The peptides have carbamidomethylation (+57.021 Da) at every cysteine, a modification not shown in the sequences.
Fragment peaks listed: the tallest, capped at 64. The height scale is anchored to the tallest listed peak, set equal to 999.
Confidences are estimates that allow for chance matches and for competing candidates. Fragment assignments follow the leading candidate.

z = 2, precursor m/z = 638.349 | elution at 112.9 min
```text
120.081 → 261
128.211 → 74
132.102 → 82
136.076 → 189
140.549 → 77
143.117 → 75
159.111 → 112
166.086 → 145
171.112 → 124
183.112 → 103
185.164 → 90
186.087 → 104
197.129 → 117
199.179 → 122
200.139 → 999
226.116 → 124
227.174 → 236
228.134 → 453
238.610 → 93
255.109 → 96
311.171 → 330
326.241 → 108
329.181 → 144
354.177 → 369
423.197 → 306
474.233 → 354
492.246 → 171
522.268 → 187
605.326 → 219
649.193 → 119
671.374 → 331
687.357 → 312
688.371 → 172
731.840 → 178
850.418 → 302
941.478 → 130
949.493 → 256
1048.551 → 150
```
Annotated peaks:
132.102 → y1
671.374 → y7
1048.551 → y10
228.134 → b2
329.181 → b3
492.246 → b4
605.326 → b5
311.171 → b3-H2O
474.233 → b4-H2O
941.478 → b9-NH3
200.139 → a2
186.087 → GQ internal
226.116 → PAG internal
354.177 → PAGQ internal
136.076 → imm Y
Peptide: NITYLPAGQSVL (0.80)

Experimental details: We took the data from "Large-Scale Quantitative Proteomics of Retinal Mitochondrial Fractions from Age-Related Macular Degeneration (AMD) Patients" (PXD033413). Organism(s): Homo sapiens. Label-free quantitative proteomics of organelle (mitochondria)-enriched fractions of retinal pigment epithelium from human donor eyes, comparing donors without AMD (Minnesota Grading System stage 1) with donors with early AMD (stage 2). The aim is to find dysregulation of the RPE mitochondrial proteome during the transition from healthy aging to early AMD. Experimental condition: material: retinal pigment epithelium, organelle-enriched fraction; clinical group: early AMD (Minnesota Grading System stage 2). Digestion enzyme: trypsin. Instrument used: Orbitrap Fusion Lumos.